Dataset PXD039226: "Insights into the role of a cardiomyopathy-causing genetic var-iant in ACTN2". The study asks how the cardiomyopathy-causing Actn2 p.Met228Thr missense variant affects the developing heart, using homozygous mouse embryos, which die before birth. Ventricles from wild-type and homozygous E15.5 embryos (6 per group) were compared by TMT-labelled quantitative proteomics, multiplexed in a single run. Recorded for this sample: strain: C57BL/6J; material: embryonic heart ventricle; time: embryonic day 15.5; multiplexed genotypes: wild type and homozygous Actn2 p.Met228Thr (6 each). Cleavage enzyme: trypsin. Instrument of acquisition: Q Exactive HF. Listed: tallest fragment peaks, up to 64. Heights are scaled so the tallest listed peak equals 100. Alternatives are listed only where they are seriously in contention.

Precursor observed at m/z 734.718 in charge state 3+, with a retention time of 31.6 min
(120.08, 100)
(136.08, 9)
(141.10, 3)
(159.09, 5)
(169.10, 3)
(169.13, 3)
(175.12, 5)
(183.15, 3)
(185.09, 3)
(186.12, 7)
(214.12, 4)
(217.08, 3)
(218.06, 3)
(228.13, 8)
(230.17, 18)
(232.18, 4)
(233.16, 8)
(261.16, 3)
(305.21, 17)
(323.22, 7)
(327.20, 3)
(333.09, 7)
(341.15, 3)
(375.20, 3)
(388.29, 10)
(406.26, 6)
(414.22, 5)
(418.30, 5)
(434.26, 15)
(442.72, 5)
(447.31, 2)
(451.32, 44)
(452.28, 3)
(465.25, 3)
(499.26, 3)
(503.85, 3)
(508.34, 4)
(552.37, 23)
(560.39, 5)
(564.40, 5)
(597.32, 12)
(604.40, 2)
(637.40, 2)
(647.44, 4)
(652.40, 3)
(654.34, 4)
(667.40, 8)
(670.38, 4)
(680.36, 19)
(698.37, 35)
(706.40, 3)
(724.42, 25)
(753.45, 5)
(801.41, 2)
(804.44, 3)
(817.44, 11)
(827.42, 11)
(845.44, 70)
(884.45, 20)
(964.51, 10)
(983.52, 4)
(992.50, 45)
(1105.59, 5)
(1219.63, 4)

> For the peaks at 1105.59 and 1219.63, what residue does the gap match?
The gap is 114.04, which matches asparagine (N), residue mass 114.04.

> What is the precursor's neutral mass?
(m/z − 1.00728) × 3 = 2201.132 Da.

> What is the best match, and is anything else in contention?
(+304.21)-EYTFFINVC(+57.02)GDTK(+304.21)
Match confidence: 99%

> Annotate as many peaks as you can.
m/z 120.08: imm(F)
m/z 136.08: imm(Y)
m/z 186.12: internal-NV-CO
m/z 214.12: internal-NV
m/z 217.08: internal-DT
m/z 218.06: internal-C(+57.02)G
m/z 228.13: internal-IN
m/z 233.16: internal-FI-CO
m/z 261.16: internal-FI
m/z 305.21: cleaved tag
m/z 327.20: internal-INV
m/z 333.09: internal-C(+57.02)GD
m/z 375.20: internal-FIN
m/z 406.26: a(1)+
m/z 434.26: b(1)+
m/z 451.32: y(1)+
m/z 552.37: y(2)+
m/z 597.32: b(2)+
m/z 667.40: y(3)+
m/z 670.38: a(3)+
m/z 680.36: b(3)-H2O+
m/z 698.37: b(3)+
m/z 706.40: y(4)-H2O+
m/z 724.42: y(4)+
m/z 817.44: a(4)+
m/z 827.42: b(4)-H2O+
m/z 845.44: b(4)+
m/z 884.45: y(5)+
m/z 964.51: a(5)+
m/z 983.52: y(6)+
m/z 992.50: b(5)+
m/z 1105.59: b(6)+
m/z 1219.63: b(7)+

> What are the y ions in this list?
y1, y2, y3, y4, y5 and y6.

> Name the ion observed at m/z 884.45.
m/z 884.45: y(5)+, the last 5 residues (CGDTK), charge 1+.